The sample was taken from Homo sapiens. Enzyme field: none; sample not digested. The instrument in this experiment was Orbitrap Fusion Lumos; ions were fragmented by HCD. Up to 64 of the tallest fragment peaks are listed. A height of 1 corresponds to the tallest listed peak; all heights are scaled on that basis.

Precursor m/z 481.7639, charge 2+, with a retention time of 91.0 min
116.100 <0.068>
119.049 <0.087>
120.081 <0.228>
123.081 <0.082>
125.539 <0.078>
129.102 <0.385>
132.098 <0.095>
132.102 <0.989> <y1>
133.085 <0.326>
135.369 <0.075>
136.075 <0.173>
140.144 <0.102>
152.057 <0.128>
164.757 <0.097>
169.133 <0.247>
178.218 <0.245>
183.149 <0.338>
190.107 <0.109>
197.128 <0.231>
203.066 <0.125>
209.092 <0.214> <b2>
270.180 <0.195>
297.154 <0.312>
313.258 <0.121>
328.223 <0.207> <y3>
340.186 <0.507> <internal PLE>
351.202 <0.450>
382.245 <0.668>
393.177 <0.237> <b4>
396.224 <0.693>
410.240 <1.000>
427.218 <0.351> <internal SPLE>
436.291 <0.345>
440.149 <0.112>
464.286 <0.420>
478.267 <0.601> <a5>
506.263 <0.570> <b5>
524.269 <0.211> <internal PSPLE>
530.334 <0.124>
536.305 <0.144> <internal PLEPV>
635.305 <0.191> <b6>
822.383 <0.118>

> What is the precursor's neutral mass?
In daltons, 961.513, from (m/z − 1.00728) × 2.

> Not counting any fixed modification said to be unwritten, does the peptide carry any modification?
Modified: yes (cyclisation to pyroglutamate on the N-terminus).

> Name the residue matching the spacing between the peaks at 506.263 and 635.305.
Subtraction gives 129.042, which matches the residue mass of glutamate (E) (129.043).

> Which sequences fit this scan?
[-17.0265]-QPSPLEPVI
Probability correct: 98%

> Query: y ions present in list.
y1 and y3.